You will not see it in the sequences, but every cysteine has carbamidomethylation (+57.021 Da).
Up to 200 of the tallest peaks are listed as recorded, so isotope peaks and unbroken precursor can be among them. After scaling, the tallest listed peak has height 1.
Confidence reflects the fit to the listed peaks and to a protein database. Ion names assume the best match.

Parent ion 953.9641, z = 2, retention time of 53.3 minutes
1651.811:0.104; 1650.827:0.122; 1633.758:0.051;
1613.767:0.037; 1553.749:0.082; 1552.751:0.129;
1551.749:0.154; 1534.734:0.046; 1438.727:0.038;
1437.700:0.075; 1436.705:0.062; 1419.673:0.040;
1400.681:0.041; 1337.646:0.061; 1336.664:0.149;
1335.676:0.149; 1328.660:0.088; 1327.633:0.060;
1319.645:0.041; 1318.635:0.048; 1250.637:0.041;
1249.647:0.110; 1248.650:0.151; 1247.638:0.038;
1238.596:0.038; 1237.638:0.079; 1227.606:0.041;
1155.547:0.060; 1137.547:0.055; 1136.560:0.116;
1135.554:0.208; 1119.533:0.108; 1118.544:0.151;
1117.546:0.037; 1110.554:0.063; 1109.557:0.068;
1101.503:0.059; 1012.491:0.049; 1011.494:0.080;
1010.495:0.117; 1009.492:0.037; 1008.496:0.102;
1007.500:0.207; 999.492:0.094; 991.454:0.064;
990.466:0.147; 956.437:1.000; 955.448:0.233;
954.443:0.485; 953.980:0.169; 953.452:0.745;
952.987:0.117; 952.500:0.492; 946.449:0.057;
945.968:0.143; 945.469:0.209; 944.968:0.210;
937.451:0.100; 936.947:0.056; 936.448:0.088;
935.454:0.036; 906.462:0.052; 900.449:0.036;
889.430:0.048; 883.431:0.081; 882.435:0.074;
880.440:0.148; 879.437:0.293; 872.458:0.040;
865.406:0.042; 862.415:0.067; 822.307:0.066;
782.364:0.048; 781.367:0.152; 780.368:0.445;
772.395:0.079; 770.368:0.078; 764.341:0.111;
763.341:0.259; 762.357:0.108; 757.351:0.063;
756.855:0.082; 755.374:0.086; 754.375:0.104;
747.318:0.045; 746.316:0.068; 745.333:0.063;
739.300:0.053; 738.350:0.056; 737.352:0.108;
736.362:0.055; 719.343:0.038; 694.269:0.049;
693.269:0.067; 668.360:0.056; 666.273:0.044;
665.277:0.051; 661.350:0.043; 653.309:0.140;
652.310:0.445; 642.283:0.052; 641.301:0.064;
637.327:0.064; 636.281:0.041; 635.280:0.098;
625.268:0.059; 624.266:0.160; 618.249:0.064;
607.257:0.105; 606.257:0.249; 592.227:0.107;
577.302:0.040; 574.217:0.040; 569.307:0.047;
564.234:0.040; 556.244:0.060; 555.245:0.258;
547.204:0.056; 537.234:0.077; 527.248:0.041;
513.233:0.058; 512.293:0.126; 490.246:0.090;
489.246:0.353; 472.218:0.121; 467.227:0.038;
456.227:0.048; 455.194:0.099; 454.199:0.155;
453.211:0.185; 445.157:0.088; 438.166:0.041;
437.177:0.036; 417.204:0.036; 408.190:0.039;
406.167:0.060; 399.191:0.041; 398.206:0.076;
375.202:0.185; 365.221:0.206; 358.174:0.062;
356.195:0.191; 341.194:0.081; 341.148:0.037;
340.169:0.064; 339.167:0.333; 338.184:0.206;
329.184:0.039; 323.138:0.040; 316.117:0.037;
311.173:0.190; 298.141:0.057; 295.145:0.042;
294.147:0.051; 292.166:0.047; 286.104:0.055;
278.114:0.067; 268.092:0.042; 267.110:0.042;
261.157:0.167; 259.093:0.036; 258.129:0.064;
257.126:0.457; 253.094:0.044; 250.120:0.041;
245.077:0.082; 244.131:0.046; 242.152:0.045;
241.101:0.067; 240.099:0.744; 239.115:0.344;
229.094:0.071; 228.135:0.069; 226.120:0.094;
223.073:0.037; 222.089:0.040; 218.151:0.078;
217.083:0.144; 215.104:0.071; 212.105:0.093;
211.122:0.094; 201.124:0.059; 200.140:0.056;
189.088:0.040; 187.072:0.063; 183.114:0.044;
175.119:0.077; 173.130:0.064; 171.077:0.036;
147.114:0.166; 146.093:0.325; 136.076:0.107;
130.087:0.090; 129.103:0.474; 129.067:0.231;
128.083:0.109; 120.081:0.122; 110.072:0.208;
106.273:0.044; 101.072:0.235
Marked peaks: 147.114 y1, 261.157 y2, 375.202 y3, 489.246 y4, 652.310 y5, 780.368 y6, 879.437 y7, 1007.500 y8, 1135.554 y9, 1248.650 y10, 1335.676 y11, 1551.749 y13, 1650.827 y14, 257.126 b2, 356.195 b3, 772.395 b7, 900.449 b8, 129.103 y1-H2O, 130.087 y1-NH3, 244.131 y2-NH3, 358.174 y3-NH3, 472.218 y4-NH3, 635.280 y5-NH3, 763.341 y6-NH3, 862.415 y7-NH3, 990.466 y8-NH3, 1318.635 y11-NH3, 1534.734 y13-NH3, 239.115 b2-H2O, 240.099 b2-NH3, 338.184 b3-H2O, 339.167 b3-NH3, 453.211 b4-H2O, 454.199 b4-NH3, 555.245 b5-NH3, 642.283 b6-NH3, 754.375 b7-H2O, 882.435 b8-H2O, 1010.495 b9-H2O, 1109.557 b10-H2O, 1400.681 b12-H2O, 101.072 a1, 872.458 a8, 944.968 prec-H2O^2+, 171.077 internal TS-H2O, 173.130 internal SL-CO, 183.114 internal SL-H2O, 189.088 internal TS, 200.140 internal QV-CO, 201.124 internal SL, 215.104 internal VD, 217.083 internal DT, 228.135 internal QV, 229.094 internal NN, 242.152 internal LQ, 250.120 internal YN-CO, 278.114 internal YN, 311.173 internal SLQ-H2O, 329.184 internal SLQ, 417.204 internal DTSL, 136.076 imm(Y), 241.101 b2-NH3 13C, 258.129 b2 13C, 340.169 b3-NH3 13C, 490.246 y4 13C, 556.244 b5-NH3 13C, 636.281 y5-NH3 13C, 653.309 y5 13C, 755.374 b7-H2O 13C, 764.341 y6-NH3 13C, 781.367 y6 13C, 782.364 y6 13C2, 880.440 y7 13C, 883.431 b8-H2O 13C, 945.469 prec-H2O^2+ 13C, 945.968 prec-H2O^2+ 13C2, 1008.496 y8 13C, 1009.492 y8 13C2, 1011.494 b9-H2O 13C, 1012.491 b9-H2O 13C2, 1110.554 b10-H2O 13C, 1136.560 y9 13C, 1249.647 y10 13C, 1319.645 y11-NH3 13C, 1552.751 y13 13C, 1553.749 y13 13C2
Possible peptides:
#1 QQVDTSLQQVQYNNNK	fairly confident, 90%
Molecular formula: C79H127N25O30; Monoisotopic mass: 1905.9181 Da; Intensity explained: 52%; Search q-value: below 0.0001; Species: Candida albicans; Neutral mass: 1905.914 Da; Order taken from the database: D4-T5

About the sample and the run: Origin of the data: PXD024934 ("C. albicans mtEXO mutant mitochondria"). Origin (species): Candida albicans. Sample conditions: material: isolated mitochondria; extract: FASP trypsin digest. Digested with trypsin. The measurements used LTQ Orbitrap Elite as the mass spectrometer and HCD for fragmentation.